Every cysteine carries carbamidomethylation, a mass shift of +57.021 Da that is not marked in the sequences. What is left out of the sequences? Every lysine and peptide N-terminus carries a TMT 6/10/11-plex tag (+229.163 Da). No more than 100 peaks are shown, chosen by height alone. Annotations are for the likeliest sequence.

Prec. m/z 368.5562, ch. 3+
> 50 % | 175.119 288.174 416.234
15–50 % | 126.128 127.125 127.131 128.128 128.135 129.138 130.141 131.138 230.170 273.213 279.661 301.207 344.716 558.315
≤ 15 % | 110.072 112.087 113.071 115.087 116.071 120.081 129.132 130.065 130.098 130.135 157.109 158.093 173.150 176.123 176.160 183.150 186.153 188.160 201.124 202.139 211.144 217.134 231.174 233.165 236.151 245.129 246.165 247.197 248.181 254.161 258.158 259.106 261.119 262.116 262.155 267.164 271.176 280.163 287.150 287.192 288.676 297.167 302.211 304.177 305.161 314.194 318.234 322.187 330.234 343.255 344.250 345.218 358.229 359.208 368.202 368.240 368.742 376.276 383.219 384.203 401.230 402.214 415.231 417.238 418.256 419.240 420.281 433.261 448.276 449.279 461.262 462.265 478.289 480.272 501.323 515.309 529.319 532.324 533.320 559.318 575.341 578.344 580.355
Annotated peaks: 416.234 b2; 175.119 y1; 288.174 y4²⁺; 230.170 tag ion; 128.128 reporter ion; 127.131 reporter ion; 129.138 reporter ion; 301.207 b1; 128.135 reporter ion; 131.138 reporter ion; 344.716 y5²⁺; 127.125 reporter ion; 130.141 reporter ion; 126.128 reporter ion; 273.213 a1; 279.661 y4-NH3²⁺; 558.315 y4-NH3; 112.087 imm R-NH3; 158.093 y1-NH3; 288.676 y4²⁺+i; 120.081 imm F; 461.262 y3-NH3; 417.238 b2+i; 130.135 reporter ion; 217.134 int(PF-CO); 129.132 reporter ion; 401.230 int(PFR); 529.319 b3; 157.109 y1-H2O; 245.129 int(PF); 575.341 y4; 345.218 y5²⁺+i; 176.123 y1+i; 231.174 tag ion+i; 302.211 b1+i; 478.289 y3; 559.318 y4-NH3+i; 304.177 int(FR); 183.150 int(IP-CO); 280.163 y4-NH3²⁺+i; 501.323 a3; 314.194 y2-NH3; 462.265 y3-NH3+i; 211.144 int(IP)
Sequences that fit:
1. ADIPFRR, almost certain, 98%
Chemical formula: C47[13C]4H83N14[15N]O12 | Monoisotopic mass: 1102.6450 Da | Mass error: +1.6 ppm | Matched intensity: 78% | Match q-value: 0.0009 | Measured neutral mass: 1102.647 Da

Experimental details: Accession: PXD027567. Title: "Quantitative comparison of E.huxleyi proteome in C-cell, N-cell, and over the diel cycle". Taxonomy: Emiliania huxleyi. Enzymatic digestion was performed using trypsin. Mass spectrometer Q Exactive HF, fragmentation HCD.